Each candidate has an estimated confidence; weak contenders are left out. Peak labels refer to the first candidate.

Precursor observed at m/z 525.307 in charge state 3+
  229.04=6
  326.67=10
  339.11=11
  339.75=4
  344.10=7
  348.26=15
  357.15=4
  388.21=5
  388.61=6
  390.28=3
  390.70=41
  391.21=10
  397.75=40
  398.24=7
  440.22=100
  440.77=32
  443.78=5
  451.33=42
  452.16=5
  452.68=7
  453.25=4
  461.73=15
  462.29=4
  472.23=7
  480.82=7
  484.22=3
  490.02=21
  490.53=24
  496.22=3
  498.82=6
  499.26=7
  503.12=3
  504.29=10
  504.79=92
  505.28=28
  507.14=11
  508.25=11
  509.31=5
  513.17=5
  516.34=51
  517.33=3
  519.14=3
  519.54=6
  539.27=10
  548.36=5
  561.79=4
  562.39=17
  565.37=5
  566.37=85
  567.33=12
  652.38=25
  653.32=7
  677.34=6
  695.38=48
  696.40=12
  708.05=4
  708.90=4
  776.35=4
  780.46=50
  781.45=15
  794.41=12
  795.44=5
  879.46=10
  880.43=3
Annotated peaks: y1 +K[+304.2071] = 451.33, y2 +D = 566.37, y3 +E = 695.38, y3++ = 348.26, y4 +V = 794.41, y4++ = 397.75, y5++ +Q = 461.73, b2 +[+304.2071]-YA = 539.27, b3 +I = 652.38, b3++ = 326.67, b4 +Q = 780.46, b4++ = 390.70, b5 +V = 879.46, b6++ +E = 504.79, b7++ +D = 562.39, y2-H2O = 548.36, y3-H2O = 677.34, b5++ or a1 = 440.22, y1 isotope = 452.16, y2 isotope = 567.33, b3 isotope = 653.32, y3 isotope = 696.40, b4 isotope = 781.45, y4 isotope = 795.44, b5 isotope = 880.43
Suggested sequence: [+304.2071]-YAIQVEDK[+304.2071] - 0.99
Modified residues: a TMTpro tag on the N-terminus and a TMTpro tag on K8
Explained intensity: 66%
Protein match: Multimodular transpeptidase-transglycosylase (KY5_4330c, A0A291QCP3)
Taxon: Streptomyces formicae
Precursor neutral mass: 1572.899 Da

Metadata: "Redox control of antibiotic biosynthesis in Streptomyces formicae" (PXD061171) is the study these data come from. The analysed material came from Streptomyces formicae. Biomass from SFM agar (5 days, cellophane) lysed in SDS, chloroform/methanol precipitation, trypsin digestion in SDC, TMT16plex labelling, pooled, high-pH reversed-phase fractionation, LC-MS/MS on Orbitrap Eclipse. Recorded for this sample: material: whole-cell biomass; medium: SFM agar; time: 5 days growth. The digest was prepared with trypsin. Peptides were fragmented with CID and the spectra were recorded on Orbitrap Eclipse. MS2 resolution: low (0.5 m/z tolerance).